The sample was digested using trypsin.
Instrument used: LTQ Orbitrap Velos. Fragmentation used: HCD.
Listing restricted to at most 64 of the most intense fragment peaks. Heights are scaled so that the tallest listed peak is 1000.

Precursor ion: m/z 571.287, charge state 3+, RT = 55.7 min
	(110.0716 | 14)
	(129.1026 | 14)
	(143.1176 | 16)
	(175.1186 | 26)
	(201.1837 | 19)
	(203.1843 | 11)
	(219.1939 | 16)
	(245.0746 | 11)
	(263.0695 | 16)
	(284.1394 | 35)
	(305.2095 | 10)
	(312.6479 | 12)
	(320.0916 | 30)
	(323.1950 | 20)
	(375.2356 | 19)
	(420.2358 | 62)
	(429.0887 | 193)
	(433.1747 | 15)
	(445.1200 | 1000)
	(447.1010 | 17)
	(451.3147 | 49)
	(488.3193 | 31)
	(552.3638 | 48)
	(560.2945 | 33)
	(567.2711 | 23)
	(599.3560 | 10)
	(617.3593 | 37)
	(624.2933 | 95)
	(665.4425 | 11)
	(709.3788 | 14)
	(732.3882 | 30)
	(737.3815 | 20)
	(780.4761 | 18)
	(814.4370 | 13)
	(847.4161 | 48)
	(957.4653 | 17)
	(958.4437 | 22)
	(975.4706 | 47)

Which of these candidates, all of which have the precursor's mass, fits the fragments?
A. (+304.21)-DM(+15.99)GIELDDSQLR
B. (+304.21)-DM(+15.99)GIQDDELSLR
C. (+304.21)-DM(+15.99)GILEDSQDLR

B - (+304.21)-DM(+15.99)GIQDDELSLR. For the b and y ions, the match counts are 6 for A, 11 for B and 6 for C.

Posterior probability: 99%
Peak assignments: 175.1186 = y1; 375.2356 = y3; 488.3193 = y4; 617.3593 = y5; 732.3882 = y6; 847.4161 = y7; 975.4706 = y8; 420.2358 = b1; 567.2711 = b2; 624.2933 = b3; 737.3815 = b4; 599.3560 = y5-H2O; 957.4653 = y8-H2O; 958.4437 = y8-NH3; 560.2945 = b3-CH4SO; 709.3788 = a4; 305.2095 = intact tag